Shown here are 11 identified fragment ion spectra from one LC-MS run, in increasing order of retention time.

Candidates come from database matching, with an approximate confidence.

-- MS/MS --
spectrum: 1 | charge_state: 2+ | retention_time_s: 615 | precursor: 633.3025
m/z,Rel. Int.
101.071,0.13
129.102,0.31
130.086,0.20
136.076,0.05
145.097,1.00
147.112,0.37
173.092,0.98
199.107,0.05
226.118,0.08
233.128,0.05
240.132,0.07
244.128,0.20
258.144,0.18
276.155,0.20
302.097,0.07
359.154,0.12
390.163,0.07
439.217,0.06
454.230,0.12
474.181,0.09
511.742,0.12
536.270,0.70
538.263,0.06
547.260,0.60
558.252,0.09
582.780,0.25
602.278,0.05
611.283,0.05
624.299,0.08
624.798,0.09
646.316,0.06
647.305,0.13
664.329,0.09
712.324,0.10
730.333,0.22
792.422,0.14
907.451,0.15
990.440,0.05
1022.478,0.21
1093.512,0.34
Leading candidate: TAADDKQPYEK, probability 99%
Mods: none
Theoretical neutral mass: 1264.5935 Da
Source protein: High mobility group protein B1 (HMGB1, P09429)
Taxon: Homo sapiens
Fragment ions: 147.112 y(1)+ | 276.155 y(2)+ | 439.217 y(3)+ | 536.270 y(4)+ | 664.329 y(5)+ | 792.422 y(6)+ | 907.451 y(7)+ | 454.230 y(7)++ | 1022.478 y(8)+ | 511.742 y(8)++ | 1093.512 y(9)+ | 547.260 y(9)++ | 582.780 y(10)++ | 173.092 b(2)+ | 244.128 b(3)+ | 359.154 b(4)+ | 474.181 b(5)+ | 602.278 b(6)+ | 730.333 b(7)+ | 129.102 y(1)-H2O+ | 130.086 y(1)-NH3+ | 258.144 y(2)-H2O+ | 646.316 y(5)-H2O+ | 647.305 y(5)-NH3+ | 226.118 b(3)-H2O+ | 712.324 b(7)-H2O+ | 145.097 a(2)+ | 624.299 prec-H2O++ | 302.097 ADD internal | 390.163 PYE internal | 101.071 imm(Q) | 136.076 imm(Y) | 624.798 prec-H2O++ iso1

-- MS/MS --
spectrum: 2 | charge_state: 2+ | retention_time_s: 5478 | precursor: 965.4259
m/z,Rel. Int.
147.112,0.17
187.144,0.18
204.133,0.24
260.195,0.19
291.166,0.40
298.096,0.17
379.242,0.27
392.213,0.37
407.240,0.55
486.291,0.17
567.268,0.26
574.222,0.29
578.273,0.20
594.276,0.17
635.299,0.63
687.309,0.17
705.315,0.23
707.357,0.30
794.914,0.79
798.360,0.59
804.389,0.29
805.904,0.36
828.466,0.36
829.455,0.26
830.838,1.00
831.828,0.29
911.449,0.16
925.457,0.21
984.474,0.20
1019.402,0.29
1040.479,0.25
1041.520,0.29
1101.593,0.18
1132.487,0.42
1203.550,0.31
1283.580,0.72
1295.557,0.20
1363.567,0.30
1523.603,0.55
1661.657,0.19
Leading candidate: GLVHC[+57.0215]C[+57.0215]YEIYGGETSGK, probability 99%
Mods: carbamidomethylation on C5 and carbamidomethylation on C6
Theoretical neutral mass: 1928.8397 Da
Source protein: DNA-directed RNA polymerase I subunit RPA1 (POLR1A, O95602)
Taxon: Homo sapiens
Fragment ions: 147.112 y(1)+ | 204.133 y(2)+ | 291.166 y(3)+ | 392.213 y(4)+ | 578.273 y(6)+ | 635.299 y(7)+ | 798.360 y(8)+ | 911.449 y(9)+ | 1040.479 y(10)+ | 1203.550 y(11)+ | 1363.567 y(12)+ | 1523.603 y(13)+ | 830.838 y(14)++ | 407.240 b(4)+ | 567.268 b(5)+ | 1019.402 b(8)+ | 1132.487 b(9)+ | 1295.557 b(10)+ | 379.242 a(4)+ | 298.096 HC[+57.0215] internal

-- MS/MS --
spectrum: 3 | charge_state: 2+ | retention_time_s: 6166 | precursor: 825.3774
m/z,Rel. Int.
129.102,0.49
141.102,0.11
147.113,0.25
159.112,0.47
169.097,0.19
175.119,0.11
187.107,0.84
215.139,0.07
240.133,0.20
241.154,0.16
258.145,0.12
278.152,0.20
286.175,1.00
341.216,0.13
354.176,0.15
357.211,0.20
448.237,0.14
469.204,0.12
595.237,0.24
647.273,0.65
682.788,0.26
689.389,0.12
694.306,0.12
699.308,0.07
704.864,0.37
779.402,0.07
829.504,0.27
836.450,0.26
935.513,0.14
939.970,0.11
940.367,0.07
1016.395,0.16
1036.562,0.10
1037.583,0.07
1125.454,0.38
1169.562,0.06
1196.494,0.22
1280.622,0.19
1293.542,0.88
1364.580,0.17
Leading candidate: SVVAPAGQDMVSDDMK, probability 99%
Mods: none
Theoretical neutral mass: 1648.7437 Da
Source protein: Mediator of RNA polymerase II transcription subunit 18 (MED18, Q9BUE0)
Taxon: Homo sapiens
Fragment ions: 147.113 y(1)+ | 278.152 y(2)+ | 595.237 y(5)+ | 694.306 y(6)+ | 940.367 y(8)+ | 1125.454 y(10)+ | 1196.494 y(11)+ | 1293.542 y(12)+ | 647.273 y(12)++ | 1364.580 y(13)+ | 682.788 y(13)++ | 187.107 b(2)+ | 286.175 b(3)+ | 357.211 b(4)+ | 129.102 y(1)-H2O+ | 169.097 b(2)-H2O+ | 159.112 a(2)+ | 240.133 APA internal | 354.176 PAGQ internal | 469.204 PAGQD internal

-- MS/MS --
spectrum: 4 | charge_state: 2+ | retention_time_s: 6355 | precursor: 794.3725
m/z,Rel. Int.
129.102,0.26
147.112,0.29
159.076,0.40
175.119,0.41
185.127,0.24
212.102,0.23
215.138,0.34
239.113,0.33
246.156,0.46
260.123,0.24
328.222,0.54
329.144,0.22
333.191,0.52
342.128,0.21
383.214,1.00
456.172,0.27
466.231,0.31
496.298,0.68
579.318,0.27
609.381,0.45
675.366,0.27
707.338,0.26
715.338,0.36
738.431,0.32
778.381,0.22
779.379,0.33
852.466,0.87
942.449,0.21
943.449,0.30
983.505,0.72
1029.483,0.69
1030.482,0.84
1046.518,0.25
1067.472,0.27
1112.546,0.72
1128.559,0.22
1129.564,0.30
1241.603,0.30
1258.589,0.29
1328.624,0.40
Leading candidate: SATSEEMNEIIHAR, probability 99%
Mods: none
Theoretical neutral mass: 1586.7359 Da
Source protein: Origin recognition complex subunit 3 (ORC3, Q9UBD5)
Taxon: Homo sapiens
Fragment ions: 175.119 y(1)+ | 246.156 y(2)+ | 383.214 y(3)+ | 496.298 y(4)+ | 609.381 y(5)+ | 738.431 y(6)+ | 852.466 y(7)+ | 983.505 y(8)+ | 1112.546 y(9)+ | 1328.624 y(11)+ | 715.338 y(12)++ | 159.076 b(2)+ | 260.123 b(3)+ | 329.144 b(4)-H2O+

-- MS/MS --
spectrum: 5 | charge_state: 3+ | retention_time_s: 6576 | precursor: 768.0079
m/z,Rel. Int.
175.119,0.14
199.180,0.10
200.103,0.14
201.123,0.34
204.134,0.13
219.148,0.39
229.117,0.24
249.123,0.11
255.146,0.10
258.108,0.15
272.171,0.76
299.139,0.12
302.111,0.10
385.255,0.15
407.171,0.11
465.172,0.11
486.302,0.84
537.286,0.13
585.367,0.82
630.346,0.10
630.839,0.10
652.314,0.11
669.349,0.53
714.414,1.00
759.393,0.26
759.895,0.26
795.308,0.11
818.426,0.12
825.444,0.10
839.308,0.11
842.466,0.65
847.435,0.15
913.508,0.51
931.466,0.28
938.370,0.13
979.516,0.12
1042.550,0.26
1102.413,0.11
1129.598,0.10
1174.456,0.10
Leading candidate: VFC[+57.0215]PHC[+57.0215]GEDASEAQEVTIPR, probability 99%
Mods: carbamidomethylation on C3 and carbamidomethylation on C6
Theoretical neutral mass: 2301.0154 Da
Source protein: Histone-lysine N-methyltransferase EHMT2 (EHMT2, Q96KQ7)
Taxon: Homo sapiens
Fragment ions: 175.119 y(1)+ | 272.171 y(2)+ | 385.255 y(3)+ | 486.302 y(4)+ | 585.367 y(5)+ | 714.414 y(6)+ | 842.466 y(7)+ | 913.508 y(8)+ | 1042.550 y(9)+ | 407.171 b(3)+ | 1102.413 b(9)+ | 255.146 y(2)-NH3+ | 825.444 y(7)-NH3+ | 219.148 a(2)+ | 200.103 AQ internal | 201.123 VT internal | 229.117 EV internal | 258.108 QE internal

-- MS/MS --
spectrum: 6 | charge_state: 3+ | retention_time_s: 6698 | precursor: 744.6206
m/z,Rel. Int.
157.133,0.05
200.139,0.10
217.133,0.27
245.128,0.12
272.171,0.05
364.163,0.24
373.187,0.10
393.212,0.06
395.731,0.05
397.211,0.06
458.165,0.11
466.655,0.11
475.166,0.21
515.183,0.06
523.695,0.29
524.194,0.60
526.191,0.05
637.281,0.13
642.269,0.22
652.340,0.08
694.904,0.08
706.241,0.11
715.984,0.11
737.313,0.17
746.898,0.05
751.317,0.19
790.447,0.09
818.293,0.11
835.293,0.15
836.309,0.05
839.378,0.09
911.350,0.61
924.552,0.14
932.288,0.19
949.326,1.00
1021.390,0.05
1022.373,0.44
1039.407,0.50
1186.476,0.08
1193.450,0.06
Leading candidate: MGC[+57.0215]HGYENPFQC[+57.0215]NIC[+57.0215]GC[+57.0215]K, probability 99%
Mods: carbamidomethylation on C3, carbamidomethylation on C12, carbamidomethylation on C15 and carbamidomethylation on C17
Theoretical neutral mass: 2230.8475 Da
Source protein: Zinc finger protein Pegasus (IKZF5, Q9H5V7)
Taxon: Homo sapiens
Fragment ions: 364.163 y(3)+ | 524.194 y(4)+ | 637.281 y(5)+ | 751.317 y(6)+ | 911.350 y(7)+ | 1039.407 y(8)+ | 1186.476 y(9)+ | 642.269 y(10)++ | 706.241 b(6)+ | 949.326 b(8)+ | 475.166 b(8)++ | 523.695 b(9)++ | 1193.450 b(10)+ | 1022.373 y(8)-NH3+ | 466.655 b(8)-NH3++ | 515.183 b(9)-NH3++ | 217.133 PF-CO internal | 245.128 PF internal | 373.187 PFQ internal

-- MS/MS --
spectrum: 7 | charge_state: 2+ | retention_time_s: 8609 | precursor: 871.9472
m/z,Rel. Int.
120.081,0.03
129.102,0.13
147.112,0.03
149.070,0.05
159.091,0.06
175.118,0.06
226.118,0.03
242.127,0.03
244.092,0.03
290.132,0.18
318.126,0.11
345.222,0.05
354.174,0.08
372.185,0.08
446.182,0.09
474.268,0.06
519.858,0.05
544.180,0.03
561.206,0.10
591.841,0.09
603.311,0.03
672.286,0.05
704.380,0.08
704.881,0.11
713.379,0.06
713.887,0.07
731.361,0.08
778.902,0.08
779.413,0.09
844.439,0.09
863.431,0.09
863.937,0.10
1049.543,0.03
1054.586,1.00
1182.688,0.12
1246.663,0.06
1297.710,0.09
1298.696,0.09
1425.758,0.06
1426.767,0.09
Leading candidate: WMQDKPLLQEELGR, probability 99%
Mods: none
Theoretical neutral mass: 1741.8821 Da
Source protein: Ribosomal RNA processing protein 1 homolog A (RRP1, P56182)
Taxon: Homo sapiens
Fragment ions: 175.118 y(1)+ | 345.222 y(3)+ | 474.268 y(4)+ | 603.311 y(5)+ | 731.361 y(6)+ | 844.439 y(7)+ | 1054.586 y(9)+ | 1182.688 y(10)+ | 591.841 y(10)++ | 1297.710 y(11)+ | 1425.758 y(12)+ | 713.379 y(12)++ | 778.902 y(13)++ | 318.126 b(2)+ | 446.182 b(3)+ | 561.206 b(4)+ | 704.380 y(12)-H2O++ | 704.881 y(12)-NH3++ | 544.180 b(4)-NH3+ | 672.286 b(5)-NH3+ | 290.132 a(2)+ | 863.431 prec-NH3++ | 244.092 QD internal | 372.185 QDK internal | 159.091 imm(W) | 713.887 y(12)++ iso1 | 863.937 prec-NH3++ iso1 | 1426.767 y(12)+ iso1

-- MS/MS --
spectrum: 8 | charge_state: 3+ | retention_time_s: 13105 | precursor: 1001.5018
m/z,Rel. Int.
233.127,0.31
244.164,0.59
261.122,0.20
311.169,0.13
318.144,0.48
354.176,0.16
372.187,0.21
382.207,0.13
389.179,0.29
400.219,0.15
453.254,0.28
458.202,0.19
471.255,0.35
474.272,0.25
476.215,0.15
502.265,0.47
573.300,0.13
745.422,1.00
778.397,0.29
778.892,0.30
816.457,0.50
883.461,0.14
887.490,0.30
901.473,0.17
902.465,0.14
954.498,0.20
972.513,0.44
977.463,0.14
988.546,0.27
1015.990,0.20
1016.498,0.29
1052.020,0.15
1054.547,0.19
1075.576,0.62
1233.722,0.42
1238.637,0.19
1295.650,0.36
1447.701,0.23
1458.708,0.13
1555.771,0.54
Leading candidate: VGATAAPGYIAPGYGTPYGYSTAAPAYGLPK, probability 90%
Mods: none
Theoretical neutral mass: 3001.4862 Da
Source protein: Spermatid perinuclear RNA-binding protein (STRBP, Q96SI9)
Taxon: Homo sapiens
Fragment ions: 244.164 y(2)+ | 745.422 y(7)+ | 816.457 y(8)+ | 887.490 y(9)+ | 988.546 y(10)+ | 1075.576 y(11)+ | 1238.637 y(12)+ | 1295.650 y(13)+ | 1458.708 y(14)+ | 1555.771 y(15)+ | 778.397 y(15)++ | 1015.990 y(20)++ | 400.219 b(5)+ | 471.255 b(6)+ | 901.473 b(10)+ | 972.513 b(11)+ | 1447.701 b(16)+ | 311.169 b(4)-H2O+ | 382.207 b(5)-H2O+ | 883.461 b(10)-H2O+ | 954.498 b(11)-H2O+ | 233.127 PY-CO internal | 261.122 PY internal | 318.144 PGY internal | 389.179 APGY internal | 476.215 PGYGT internal | 502.265 PGYIA internal | 778.892 y(15)++ iso1 | 1016.498 y(20)++ iso1

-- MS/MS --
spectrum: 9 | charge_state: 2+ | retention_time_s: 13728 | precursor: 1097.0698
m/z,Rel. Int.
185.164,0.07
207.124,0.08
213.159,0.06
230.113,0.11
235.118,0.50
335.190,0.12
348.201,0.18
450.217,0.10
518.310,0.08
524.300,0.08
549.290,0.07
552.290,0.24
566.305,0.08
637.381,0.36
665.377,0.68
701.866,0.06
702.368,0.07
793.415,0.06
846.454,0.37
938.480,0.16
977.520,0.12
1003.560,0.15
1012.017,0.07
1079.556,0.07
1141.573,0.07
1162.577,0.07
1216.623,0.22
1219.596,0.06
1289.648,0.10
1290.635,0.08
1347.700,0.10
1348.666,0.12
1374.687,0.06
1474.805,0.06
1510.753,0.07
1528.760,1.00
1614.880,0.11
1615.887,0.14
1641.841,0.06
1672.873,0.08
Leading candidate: VAFPHLPGSAPSWPSLVDTSK, probability 99%
Mods: none
Theoretical neutral mass: 2192.1266 Da
Source protein: Pre-mRNA 3'-end-processing factor FIP1 (FIP1L1, Q6UN15)
Taxon: Homo sapiens
Fragment ions: 335.190 y(3)+ | 450.217 y(4)+ | 549.290 y(5)+ | 846.454 y(8)+ | 1216.623 y(11)+ | 1374.687 y(13)+ | 1528.760 y(15)+ | 1641.841 y(16)+ | 938.480 y(18)++ | 1012.017 y(19)++ | 552.290 b(5)+ | 665.377 b(6)+ | 977.520 b(10)+ | 1347.700 b(13)+ | 1510.753 y(15)-H2O+ | 524.300 a(5)+ | 637.381 a(6)+ | 185.164 LV-CO internal | 207.124 PH-CO internal | 213.159 LV internal | 235.118 PH internal | 348.201 PHL internal

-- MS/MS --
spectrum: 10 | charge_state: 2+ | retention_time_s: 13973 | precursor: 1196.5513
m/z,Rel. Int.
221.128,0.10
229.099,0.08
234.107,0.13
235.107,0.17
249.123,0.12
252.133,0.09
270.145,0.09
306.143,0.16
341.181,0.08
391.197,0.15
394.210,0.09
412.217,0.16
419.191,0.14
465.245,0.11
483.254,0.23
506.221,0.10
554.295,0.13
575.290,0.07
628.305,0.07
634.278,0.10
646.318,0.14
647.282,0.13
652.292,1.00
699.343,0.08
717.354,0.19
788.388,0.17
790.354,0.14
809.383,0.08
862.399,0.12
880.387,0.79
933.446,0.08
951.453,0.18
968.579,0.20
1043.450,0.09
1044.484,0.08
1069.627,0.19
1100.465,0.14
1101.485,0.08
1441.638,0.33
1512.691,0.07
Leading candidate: AYAYPATAAAPMIGYPMPTGYSQ, probability 90%
Mods: none
Theoretical neutral mass: 2391.0915 Da
Source protein: Probable ATP-dependent RNA helicase DDX5 (DDX5, P17844)
Taxon: Homo sapiens
Fragment ions: 234.107 y(2)+ | 652.292 y(6)+ | 880.387 y(8)+ | 1043.450 y(9)+ | 1100.465 y(10)+ | 1441.638 y(13)+ | 235.107 b(2)+ | 306.143 b(3)+ | 809.383 b(8)+ | 951.453 b(10)+ | 1512.691 b(15)+ | 634.278 y(6)-H2O+ | 862.399 b(9)-H2O+ | 933.446 b(10)-H2O+ | 229.099 PM internal | 252.133 PAT-H2O internal | 270.145 PAT internal | 341.181 PATA internal | 412.217 PATAA internal | 419.191 PTGY internal | 483.254 PATAAA internal | 506.221 PTGYS internal | 647.282 PMPTGY internal

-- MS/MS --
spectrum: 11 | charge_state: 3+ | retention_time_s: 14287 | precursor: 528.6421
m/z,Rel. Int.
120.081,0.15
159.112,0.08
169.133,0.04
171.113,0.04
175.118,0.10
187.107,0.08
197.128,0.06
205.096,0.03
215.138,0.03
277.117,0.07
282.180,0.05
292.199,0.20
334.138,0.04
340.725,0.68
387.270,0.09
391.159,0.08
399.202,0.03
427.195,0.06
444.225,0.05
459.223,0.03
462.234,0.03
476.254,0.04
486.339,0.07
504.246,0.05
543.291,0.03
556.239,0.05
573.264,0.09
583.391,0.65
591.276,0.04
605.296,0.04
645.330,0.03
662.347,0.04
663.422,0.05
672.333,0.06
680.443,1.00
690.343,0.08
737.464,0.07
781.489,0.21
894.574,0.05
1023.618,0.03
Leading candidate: VSLGGFEITPPVVLR, probability 99%
Mods: none
Theoretical neutral mass: 1582.9083 Da
Source protein: Nucleophosmin (NPM1, P06748)
Taxon: Homo sapiens
Fragment ions: 175.118 y(1)+ | 387.270 y(3)+ | 486.339 y(4)+ | 583.391 y(5)+ | 292.199 y(5)++ | 680.443 y(6)+ | 340.725 y(6)++ | 781.489 y(7)+ | 894.574 y(8)+ | 1023.618 y(9)+ | 187.107 b(2)+ | 690.343 b(7)+ | 663.422 y(6)-NH3+ | 282.180 b(3)-H2O+ | 543.291 b(6)-H2O+ | 672.333 b(7)-H2O+ | 159.112 a(2)+ | 662.347 a(7)+ | 169.133 PV-CO internal | 171.113 LG internal | 197.128 PV internal | 205.096 GF internal | 215.138 IT internal | 277.117 FE internal | 334.138 GFE internal | 391.159 GGFE internal | 120.081 imm(F)

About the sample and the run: Derived from Homo sapiens. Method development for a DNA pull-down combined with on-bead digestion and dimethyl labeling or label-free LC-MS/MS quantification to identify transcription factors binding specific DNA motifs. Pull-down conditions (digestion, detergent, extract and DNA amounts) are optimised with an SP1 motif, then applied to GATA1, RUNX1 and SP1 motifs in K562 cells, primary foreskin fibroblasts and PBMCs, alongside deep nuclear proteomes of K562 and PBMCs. Sample conditions: strain: K562; treatment: none (nuclear proteome); extract: nuclear extract, FASP digest; method: label-free, SAX fractionation; fraction: SAX pH 8. MS/MS fragmentation: HCD.